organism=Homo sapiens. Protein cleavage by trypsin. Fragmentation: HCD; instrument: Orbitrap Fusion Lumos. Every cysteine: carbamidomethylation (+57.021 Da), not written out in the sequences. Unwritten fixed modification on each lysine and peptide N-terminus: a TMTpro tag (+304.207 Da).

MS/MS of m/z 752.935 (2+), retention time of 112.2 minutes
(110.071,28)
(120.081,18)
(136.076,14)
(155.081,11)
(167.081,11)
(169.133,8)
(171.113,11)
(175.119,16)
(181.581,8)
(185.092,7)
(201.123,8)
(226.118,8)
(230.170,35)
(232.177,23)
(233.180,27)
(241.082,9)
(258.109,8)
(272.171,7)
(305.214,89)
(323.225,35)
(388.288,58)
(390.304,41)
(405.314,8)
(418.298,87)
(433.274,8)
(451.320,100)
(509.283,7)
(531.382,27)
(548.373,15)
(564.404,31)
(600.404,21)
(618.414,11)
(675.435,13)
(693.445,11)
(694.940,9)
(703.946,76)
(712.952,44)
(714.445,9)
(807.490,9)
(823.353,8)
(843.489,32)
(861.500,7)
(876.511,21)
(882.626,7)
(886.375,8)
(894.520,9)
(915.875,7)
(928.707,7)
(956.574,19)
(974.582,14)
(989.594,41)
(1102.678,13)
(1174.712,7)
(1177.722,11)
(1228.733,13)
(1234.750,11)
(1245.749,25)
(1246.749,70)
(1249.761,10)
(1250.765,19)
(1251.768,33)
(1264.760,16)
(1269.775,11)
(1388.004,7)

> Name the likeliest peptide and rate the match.
1. LLS(ph)NELK | 99%

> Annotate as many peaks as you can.
y1 = 451.320 | y2 = 564.404 | y3 = 693.445 | y4 = 807.490 | b1 = 418.298 | b2 = 531.382 | y3-H2O = 675.435 | y5-H3PO4 = 876.511 | y6-H3PO4 = 989.594 | b3-H3PO4 = 600.404 | b4-H3PO4 = 714.445 | b5-H3PO4 = 843.489 | b6-H3PO4 = 956.574 | a1 = 390.304 | parent-H3PO4^2+ = 703.946 | intact tag = 305.214

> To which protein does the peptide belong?
Isoform 3 of Tropomyosin alpha-3 chain (TPM3, P06753-3), residues 233 to 239.